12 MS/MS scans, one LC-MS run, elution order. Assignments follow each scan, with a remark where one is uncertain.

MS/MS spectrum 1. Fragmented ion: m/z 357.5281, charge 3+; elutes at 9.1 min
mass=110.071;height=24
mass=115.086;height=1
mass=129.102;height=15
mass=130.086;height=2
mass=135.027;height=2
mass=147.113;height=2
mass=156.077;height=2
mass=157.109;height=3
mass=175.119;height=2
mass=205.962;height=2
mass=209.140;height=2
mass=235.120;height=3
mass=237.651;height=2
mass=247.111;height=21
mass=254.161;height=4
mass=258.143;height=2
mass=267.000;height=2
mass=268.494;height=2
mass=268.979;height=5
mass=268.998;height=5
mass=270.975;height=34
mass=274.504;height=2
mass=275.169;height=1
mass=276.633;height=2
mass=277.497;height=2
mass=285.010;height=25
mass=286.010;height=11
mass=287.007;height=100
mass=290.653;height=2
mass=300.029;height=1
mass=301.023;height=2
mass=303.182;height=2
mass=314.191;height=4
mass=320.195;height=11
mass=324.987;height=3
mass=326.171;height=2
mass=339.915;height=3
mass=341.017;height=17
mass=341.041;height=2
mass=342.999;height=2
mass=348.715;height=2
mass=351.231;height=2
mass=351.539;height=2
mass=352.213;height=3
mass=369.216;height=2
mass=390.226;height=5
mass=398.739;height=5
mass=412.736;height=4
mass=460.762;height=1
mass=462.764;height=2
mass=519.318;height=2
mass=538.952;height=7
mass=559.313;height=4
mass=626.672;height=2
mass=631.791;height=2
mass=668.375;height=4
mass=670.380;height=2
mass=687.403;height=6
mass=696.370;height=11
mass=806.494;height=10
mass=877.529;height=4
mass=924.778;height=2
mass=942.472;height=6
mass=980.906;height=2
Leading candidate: KPRHPAHPM (80%) / other (20%)
Ions assigned: y2 = 247.11, y5++ = 276.63, y8 = 942.47, b4 = 519.32, b6 = 687.40, b7++ = 412.74, b6-NH3 = 670.38, imm H = 110.07

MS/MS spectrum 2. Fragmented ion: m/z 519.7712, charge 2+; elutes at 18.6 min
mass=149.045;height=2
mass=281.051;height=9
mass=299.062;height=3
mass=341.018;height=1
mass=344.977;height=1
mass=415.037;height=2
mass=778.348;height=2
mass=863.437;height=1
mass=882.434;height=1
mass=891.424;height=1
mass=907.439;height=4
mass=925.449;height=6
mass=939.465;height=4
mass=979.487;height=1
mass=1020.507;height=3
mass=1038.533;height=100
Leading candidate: none found

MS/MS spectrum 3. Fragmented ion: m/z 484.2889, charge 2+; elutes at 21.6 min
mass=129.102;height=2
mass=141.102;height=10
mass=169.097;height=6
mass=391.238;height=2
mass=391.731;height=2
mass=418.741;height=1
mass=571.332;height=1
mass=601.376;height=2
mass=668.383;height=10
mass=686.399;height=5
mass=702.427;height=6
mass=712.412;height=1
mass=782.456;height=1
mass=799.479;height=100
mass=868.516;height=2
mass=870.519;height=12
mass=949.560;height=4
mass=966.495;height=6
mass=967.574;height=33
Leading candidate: PAPTARNKL (98%)
Monoisotopic mass: 966.5611 Da; Cleavages seen: 5 of 8; Protein's organism: Homo sapiens; Residues the ladder does not order: A5-K8
Ions assigned: y5 = 601.38, y6 = 702.43, y7 = 799.48, y8 = 870.52, b2 = 169.10, b8++ = 418.74, y7-NH3 = 782.46, y7-H2O++ = 391.24, y7-NH3++ = 391.73, a2 = 141.10, precursor = 967.57, internal PTARNK = 668.38

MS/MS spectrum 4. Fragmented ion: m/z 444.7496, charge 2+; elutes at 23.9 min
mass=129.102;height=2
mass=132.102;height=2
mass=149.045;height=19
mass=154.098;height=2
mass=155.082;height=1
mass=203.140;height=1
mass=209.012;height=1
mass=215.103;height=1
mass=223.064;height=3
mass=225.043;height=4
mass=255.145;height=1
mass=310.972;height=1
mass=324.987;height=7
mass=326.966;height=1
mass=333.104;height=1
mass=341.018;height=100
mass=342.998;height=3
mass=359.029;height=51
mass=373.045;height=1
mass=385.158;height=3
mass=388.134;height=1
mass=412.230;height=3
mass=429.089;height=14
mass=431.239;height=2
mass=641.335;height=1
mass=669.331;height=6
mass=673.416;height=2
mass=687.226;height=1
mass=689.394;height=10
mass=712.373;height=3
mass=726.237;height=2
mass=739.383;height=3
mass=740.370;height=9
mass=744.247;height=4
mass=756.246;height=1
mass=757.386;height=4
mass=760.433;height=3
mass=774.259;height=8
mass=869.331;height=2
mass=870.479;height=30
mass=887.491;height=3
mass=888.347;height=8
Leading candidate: QAGTRTAAL (80%) / other (20%)
Ions assigned: y1 = 132.10, y2 = 203.14, y7 = 689.39, y8 = 760.43, b8 = 757.39, b7-NH3 = 669.33, b8-H2O = 739.38, b8-NH3 = 740.37

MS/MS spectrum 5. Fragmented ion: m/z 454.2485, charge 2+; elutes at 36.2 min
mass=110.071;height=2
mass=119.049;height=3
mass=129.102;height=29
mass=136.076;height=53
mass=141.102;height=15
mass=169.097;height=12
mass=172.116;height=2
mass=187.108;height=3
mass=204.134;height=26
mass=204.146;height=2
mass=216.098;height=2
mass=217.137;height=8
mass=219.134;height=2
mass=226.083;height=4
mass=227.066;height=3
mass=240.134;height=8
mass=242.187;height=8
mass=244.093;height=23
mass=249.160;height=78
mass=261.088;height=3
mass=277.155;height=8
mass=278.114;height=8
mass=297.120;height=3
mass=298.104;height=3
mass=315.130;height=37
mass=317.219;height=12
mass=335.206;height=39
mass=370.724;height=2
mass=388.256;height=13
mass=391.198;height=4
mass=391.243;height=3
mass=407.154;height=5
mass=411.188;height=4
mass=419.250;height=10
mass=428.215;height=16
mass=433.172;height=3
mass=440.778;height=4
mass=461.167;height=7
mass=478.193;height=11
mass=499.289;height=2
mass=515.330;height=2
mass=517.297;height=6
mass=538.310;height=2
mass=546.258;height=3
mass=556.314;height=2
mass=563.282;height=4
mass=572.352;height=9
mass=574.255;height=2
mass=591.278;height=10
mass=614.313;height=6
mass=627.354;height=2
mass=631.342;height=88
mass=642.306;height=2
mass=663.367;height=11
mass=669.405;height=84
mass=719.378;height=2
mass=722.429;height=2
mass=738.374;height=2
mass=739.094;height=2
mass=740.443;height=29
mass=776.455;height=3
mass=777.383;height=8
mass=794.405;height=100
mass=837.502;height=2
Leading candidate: IYNEALKG (95%)
Monoisotopic mass: 906.4811 Da; Cleavages seen: 6 of 7; Protein's organism: Homo sapiens; Residues the ladder does not order: K7-G8
Ions assigned: y2 = 204.13, y3 = 317.22, y4 = 388.26, y5 = 517.30, y6 = 631.34, y7 = 794.41, b2 = 277.16, b3 = 391.20, b5 = 591.28, y2-NH3 = 187.11, y5-H2O = 499.29, y6-NH3 = 614.31, y7-NH3 = 777.38, b5-NH3 = 574.26, a2 = 249.16, a5 = 563.28, internal NE-CO = 216.10, internal NE-H2O = 226.08, internal LK = 242.19, internal NE = 244.09, internal YN = 278.11, internal NEA-H2O = 297.12, internal NEA = 315.13, internal YNE = 407.15, internal NEAL = 428.22, internal YNEA = 478.19, imm Y = 136.08

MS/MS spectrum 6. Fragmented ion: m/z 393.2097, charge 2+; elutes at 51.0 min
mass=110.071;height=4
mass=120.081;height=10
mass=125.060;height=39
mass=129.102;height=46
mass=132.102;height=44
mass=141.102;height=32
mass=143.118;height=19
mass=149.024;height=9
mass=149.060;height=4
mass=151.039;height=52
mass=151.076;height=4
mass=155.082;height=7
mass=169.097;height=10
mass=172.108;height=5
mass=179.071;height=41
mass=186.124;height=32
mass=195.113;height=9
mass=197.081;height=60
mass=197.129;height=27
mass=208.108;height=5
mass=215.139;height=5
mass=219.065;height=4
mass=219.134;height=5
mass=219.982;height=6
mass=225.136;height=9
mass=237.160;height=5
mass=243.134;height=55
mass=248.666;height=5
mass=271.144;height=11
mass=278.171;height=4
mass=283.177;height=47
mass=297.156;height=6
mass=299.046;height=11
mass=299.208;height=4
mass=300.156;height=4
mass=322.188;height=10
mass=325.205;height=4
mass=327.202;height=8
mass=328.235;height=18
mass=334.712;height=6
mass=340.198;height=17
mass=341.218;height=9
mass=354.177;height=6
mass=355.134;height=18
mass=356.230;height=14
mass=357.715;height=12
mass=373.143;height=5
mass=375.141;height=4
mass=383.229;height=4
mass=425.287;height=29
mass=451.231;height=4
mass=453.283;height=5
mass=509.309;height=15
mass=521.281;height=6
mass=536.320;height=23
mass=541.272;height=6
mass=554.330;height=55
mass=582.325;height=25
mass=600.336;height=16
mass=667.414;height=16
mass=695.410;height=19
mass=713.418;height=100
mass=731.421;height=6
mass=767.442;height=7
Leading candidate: no reliable match

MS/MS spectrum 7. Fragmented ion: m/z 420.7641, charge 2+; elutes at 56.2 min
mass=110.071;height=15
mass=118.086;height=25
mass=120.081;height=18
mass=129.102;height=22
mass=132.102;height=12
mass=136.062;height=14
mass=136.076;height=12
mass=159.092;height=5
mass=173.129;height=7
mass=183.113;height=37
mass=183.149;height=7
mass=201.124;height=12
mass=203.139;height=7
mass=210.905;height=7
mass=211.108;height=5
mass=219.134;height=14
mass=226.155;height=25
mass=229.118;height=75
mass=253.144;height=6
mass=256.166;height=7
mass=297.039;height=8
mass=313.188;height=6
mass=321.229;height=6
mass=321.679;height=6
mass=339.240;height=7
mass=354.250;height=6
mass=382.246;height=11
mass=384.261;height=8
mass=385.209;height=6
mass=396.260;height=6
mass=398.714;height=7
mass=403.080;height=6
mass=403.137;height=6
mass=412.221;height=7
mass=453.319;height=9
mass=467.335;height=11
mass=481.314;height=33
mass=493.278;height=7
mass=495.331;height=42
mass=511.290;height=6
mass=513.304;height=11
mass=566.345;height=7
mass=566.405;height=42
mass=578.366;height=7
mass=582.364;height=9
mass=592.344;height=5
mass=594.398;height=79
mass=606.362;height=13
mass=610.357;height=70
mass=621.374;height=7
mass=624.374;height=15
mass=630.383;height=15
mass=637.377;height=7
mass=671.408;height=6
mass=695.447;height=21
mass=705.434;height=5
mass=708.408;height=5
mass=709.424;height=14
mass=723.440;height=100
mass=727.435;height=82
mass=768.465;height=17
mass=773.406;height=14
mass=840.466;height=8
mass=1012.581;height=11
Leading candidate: LPKGVVEV (99%)
Monoisotopic mass: 839.5117 Da; Cleavages seen: 7 of 7; Protein's organism: Homo sapiens; Residues the ladder does not order: none
Ions assigned: y1 = 118.09, y6 = 630.38, y7 = 727.44, b3 = 339.24, b4 = 396.26, b5 = 495.33, b6 = 594.40, b7 = 723.44, y2-H2O = 229.12, y7-H2O = 709.42, b3-H2O = 321.23, b7-H2O = 705.43, a2 = 183.15, a5 = 467.34, a6 = 566.41, a7 = 695.45, internal PK = 226.16, internal GVV = 256.17, internal PKGV = 382.25, internal KGVV = 384.26, internal GVVE = 385.21, internal PKGVV = 481.31, internal PKGVVE = 610.36

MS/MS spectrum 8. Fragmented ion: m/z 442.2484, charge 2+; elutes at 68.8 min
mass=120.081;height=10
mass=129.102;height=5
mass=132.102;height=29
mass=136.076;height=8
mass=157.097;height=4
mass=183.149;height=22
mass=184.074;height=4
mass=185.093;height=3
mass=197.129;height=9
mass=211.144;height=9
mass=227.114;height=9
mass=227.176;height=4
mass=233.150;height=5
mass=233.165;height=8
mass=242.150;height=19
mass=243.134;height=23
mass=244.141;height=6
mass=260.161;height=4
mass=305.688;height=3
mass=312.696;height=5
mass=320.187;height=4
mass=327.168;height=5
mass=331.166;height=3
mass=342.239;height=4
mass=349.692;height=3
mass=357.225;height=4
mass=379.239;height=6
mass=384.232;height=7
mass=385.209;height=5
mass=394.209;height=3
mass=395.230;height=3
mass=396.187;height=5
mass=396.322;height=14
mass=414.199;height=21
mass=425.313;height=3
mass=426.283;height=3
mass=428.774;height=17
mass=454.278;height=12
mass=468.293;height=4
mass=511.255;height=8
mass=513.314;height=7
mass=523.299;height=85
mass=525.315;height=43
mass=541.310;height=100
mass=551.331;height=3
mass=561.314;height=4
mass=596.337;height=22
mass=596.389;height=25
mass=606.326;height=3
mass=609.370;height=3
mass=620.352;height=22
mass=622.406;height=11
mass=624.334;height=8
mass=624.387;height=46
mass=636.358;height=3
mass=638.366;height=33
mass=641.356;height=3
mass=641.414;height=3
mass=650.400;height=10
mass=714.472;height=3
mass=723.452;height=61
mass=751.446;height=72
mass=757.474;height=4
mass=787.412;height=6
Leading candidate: AGTPSPIQL (90%)
Monoisotopic mass: 882.4811 Da; Cleavages seen: 5 of 8; Protein's organism: Homo sapiens; Residues the ladder does not order: A1-P4
Ions assigned: y1 = 132.10, y2 = 260.16, b4 = 327.17, b5 = 414.20, b6 = 511.26, b7 = 624.33, y2-H2O = 242.15, y2-NH3 = 243.13, b5-H2O = 396.19, b7-H2O = 606.33

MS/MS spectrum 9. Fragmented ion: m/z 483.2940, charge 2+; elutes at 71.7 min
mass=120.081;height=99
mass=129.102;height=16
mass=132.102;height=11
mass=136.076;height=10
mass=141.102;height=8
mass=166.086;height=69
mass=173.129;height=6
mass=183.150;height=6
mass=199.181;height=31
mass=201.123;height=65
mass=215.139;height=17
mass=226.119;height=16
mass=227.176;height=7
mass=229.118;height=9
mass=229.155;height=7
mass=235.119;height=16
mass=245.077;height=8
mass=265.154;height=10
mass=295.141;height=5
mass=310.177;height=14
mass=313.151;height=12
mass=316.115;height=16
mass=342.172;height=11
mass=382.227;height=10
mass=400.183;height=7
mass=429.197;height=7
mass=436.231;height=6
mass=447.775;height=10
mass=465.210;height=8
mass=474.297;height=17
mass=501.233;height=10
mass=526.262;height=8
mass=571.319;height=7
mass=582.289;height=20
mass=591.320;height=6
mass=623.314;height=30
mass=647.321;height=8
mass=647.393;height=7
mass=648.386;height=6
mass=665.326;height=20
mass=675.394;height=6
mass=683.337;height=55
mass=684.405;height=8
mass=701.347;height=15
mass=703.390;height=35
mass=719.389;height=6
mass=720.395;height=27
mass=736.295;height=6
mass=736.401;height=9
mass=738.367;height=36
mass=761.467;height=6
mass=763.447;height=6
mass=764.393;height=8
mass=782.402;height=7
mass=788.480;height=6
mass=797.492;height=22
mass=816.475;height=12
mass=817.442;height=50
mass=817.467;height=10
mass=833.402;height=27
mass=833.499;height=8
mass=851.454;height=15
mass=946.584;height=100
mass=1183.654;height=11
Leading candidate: APLLRDPAL (90%)
Monoisotopic mass: 964.5706 Da; Cleavages seen: 6 of 8; Protein's organism: Homo sapiens; Residues the ladder does not order: R5-P7
Ions assigned: y1 = 132.10, y5 = 571.32, y6 = 684.41, y7 = 797.49, y8++ = 447.78, b7 = 763.45, b7++ = 382.23, b6-H2O = 648.39, b8-H2O = 816.48, a2 = 141.10
Likely interfering peptide: SPQSTVTVF/2 at m/z 483.25, with y1 = 166.09, y2 = 265.15, b3 = 313.15, b4 = 400.18, b5 = 501.23, b7 = 701.35

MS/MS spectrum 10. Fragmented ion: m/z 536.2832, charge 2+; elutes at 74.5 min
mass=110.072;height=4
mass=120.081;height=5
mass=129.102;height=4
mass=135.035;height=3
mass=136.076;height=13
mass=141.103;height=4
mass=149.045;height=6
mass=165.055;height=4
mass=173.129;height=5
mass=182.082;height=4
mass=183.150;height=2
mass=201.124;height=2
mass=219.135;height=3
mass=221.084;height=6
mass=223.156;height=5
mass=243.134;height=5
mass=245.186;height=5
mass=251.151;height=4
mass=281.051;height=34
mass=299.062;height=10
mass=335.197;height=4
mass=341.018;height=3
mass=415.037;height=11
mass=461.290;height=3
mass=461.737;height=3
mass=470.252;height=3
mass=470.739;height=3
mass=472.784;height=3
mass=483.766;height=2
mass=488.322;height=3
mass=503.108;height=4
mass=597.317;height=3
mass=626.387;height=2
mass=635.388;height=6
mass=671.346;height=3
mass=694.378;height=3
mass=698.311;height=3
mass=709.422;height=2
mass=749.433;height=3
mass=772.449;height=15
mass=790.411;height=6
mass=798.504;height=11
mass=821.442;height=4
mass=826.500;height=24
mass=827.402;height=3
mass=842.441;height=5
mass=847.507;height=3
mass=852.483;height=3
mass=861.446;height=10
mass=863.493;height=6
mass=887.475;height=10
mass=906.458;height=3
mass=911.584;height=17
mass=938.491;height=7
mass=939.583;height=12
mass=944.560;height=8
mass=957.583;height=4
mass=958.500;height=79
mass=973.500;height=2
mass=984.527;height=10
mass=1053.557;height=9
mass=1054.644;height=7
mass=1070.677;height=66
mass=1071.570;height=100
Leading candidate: SPDHFRLSL (90%)
Monoisotopic mass: 1070.5509 Da; Cleavages seen: 7 of 8; Protein's organism: Homo sapiens; Residues the ladder does not order: R6-L7
Ions assigned: y2 = 219.14, y4 = 488.32, y5 = 635.39, y6 = 772.45, y7 = 887.48, y8 = 984.53, b8++ = 470.74, y2-H2O = 201.12, y8-H2O++ = 483.77, b8-H2O++ = 461.74, imm H = 110.07, imm F = 120.08

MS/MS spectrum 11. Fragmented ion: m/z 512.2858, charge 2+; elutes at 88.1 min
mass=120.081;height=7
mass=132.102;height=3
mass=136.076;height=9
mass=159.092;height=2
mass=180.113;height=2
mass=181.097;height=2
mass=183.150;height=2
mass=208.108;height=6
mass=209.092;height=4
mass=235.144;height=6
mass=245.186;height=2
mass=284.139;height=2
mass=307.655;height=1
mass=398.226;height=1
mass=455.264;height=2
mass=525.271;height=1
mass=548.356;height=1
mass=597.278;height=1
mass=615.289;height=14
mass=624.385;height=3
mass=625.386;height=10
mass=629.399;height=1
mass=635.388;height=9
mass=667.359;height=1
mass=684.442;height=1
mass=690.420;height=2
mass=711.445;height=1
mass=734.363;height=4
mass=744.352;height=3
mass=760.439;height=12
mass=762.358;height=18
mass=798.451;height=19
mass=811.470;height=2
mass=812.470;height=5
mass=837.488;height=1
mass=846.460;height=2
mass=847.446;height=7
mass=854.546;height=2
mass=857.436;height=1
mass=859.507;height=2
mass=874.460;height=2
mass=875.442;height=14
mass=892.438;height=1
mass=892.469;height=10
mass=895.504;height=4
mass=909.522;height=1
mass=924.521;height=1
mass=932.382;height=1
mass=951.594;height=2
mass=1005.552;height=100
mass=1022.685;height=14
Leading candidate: QPYSRFLL (99%)
Monoisotopic mass: 1022.5549 Da; Cleavages seen: 6 of 7; Protein's organism: Homo sapiens; Residues the ladder does not order: R5-F6
Ions assigned: y1 = 132.10, y2 = 245.19, y4 = 548.36, y5 = 635.39, y6 = 798.45, y7 = 895.50, b7 = 892.47, b2-H2O = 208.11, b2-NH3 = 209.09, b5-NH3 = 615.29, b5-H2O++ = 307.66, b6-NH3 = 762.36, b7-H2O = 874.46, b7-NH3 = 875.44, imm F = 120.08, imm Y = 136.08

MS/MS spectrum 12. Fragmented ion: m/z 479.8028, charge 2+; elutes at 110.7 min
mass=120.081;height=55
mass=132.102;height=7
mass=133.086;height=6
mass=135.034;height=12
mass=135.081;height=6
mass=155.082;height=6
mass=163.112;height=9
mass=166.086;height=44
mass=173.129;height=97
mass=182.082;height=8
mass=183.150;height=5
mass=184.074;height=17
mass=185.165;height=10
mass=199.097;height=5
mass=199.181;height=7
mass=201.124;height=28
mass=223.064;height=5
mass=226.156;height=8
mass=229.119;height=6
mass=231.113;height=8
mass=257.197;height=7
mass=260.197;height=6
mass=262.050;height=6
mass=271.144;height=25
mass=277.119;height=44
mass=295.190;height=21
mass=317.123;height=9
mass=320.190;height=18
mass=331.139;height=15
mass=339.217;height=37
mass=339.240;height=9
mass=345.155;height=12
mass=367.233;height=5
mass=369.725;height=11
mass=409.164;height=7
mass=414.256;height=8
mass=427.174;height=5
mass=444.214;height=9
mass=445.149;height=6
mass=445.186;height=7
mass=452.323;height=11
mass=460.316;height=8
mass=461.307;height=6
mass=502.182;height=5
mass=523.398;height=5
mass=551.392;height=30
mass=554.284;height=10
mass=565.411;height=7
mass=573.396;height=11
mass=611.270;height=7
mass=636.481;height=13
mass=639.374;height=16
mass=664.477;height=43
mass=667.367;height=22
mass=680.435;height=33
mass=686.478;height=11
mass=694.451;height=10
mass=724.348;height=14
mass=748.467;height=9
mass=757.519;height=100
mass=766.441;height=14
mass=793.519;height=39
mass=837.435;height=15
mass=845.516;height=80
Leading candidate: LPKLLVEF (98%)
Monoisotopic mass: 957.5899 Da; Cleavages seen: 7 of 7; Protein's organism: Homo sapiens; Residues the ladder does not order: none
Ions assigned: y1 = 166.09, y6 = 748.47, y7 = 845.52, b3 = 339.24, b4 = 452.32, b5 = 565.41, b6 = 664.48, b7 = 793.52, y2-H2O = 277.12, y7-H2O++ = 414.26, a2 = 183.15, a6 = 636.48, internal PKLLV = 551.39, internal PKLLVE = 680.44, imm F = 120.08
Likely interfering peptide: TVALLSLLK/2 at m/z 479.32, with b2 = 201.12, y2 = 260.20, y4 = 460.32, y5 = 573.40, y6 = 686.48, y7 = 757.52

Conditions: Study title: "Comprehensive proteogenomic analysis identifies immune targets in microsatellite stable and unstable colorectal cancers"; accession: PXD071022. Origin (species): Homo sapiens. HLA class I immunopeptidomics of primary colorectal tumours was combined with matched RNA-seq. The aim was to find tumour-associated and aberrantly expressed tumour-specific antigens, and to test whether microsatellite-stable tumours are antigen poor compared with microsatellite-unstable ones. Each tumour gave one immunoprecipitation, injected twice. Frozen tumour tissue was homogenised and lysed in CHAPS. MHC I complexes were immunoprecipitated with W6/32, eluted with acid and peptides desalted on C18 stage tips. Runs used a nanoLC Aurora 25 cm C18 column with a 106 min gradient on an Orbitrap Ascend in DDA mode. Sample details: material: primary tumor tissue (colon); clinical group: colorectal adenocarcinoma; extract: HLA class I peptides (W6/32 immunoprecipitation). Measurement was carried out with no protease digestion. The instrument was Orbitrap Ascend.